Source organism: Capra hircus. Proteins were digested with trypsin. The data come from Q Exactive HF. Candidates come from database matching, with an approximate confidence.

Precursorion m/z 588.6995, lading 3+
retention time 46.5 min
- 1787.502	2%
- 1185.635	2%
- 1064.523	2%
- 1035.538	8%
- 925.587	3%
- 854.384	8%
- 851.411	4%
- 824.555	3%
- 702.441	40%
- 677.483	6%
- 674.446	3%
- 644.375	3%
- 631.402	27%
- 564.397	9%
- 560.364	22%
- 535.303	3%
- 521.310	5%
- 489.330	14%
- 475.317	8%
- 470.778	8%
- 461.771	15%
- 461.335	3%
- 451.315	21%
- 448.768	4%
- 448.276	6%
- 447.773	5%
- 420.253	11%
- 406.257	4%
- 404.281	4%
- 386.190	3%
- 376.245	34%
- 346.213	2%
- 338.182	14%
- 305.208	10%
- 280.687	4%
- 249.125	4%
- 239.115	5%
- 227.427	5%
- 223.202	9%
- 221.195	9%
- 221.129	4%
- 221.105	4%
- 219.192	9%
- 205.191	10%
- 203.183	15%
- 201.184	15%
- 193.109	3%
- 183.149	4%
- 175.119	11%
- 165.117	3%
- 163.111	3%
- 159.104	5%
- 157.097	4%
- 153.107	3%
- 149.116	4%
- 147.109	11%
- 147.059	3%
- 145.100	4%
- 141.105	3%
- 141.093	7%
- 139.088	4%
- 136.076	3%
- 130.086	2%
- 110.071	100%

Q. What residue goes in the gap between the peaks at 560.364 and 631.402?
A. Gap 71.038: alanine (A), residue mass 71.037.

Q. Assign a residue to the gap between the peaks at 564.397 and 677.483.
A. The gap equals 113.086 and corresponds to leucine or isoleucine (L/I), which has a residue mass of 113.084.

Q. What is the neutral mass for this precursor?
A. Multiplying (m/z − 1.00728) by 3 gives a neutral mass of 1763.077 Da.

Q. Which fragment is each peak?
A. 451.315 y1; 564.397 y2; 677.483 y3; 824.555 y4; 925.587 y5; 376.245 b1; 489.330 b2; 560.364 b3; 631.402 b4; 702.441 b5; 420.253 b6²⁺; 470.778 b7²⁺; 461.771 b7-H2O²⁺; 535.303 b8-H2O²⁺; 461.335 a2; 674.446 a5; 110.071 immonium H; 305.208 cleaved tag

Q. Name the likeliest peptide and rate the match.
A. (+304.21)-AIAAAHTFLLK(+304.21) - very high

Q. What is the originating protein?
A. Cartilage-associated protein (CRTAP, A0A452FE41), residues 164 to 174; the same sequence is also encoded elsewhere (other genes: 5).

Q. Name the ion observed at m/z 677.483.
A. The ion at m/z 677.483 is y3, corresponding to the last 3 residues (LLK), charge 1+.

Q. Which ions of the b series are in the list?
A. b1, b2, b3, b4, b5, b6 and b7.